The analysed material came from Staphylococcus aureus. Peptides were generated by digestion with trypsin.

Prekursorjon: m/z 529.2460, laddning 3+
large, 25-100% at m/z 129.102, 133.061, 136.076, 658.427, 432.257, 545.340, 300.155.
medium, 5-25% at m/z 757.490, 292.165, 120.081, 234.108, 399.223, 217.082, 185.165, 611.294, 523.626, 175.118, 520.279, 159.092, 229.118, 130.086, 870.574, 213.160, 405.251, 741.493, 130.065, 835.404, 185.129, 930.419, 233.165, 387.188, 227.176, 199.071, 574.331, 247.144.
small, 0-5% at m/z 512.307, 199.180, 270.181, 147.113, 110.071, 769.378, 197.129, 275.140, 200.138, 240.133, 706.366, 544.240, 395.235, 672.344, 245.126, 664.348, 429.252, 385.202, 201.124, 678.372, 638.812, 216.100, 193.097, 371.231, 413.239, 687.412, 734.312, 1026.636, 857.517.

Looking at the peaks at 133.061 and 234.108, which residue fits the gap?
The gap comes to 101.047. The residue that fits is threonine (T), residue mass 101.048.

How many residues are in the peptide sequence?
It contains 12 residues.

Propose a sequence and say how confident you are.
  YKIDWEKEEMTN | 0.99

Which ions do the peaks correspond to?
m/z 133.061: y1
m/z 136.076: Y immonium
m/z 159.092: W immonium
m/z 216.100: y2-H2O
m/z 217.082: y2-NH3
m/z 234.108: y2
m/z 275.140: b2-NH3
m/z 292.165: b2
m/z 387.188: internal-EKE
m/z 405.251: b3
m/z 520.279: b4
m/z 544.240: internal-IDWE
m/z 611.294: b9++
m/z 706.366: b5
m/z 734.312: y6-NH3
m/z 835.404: b6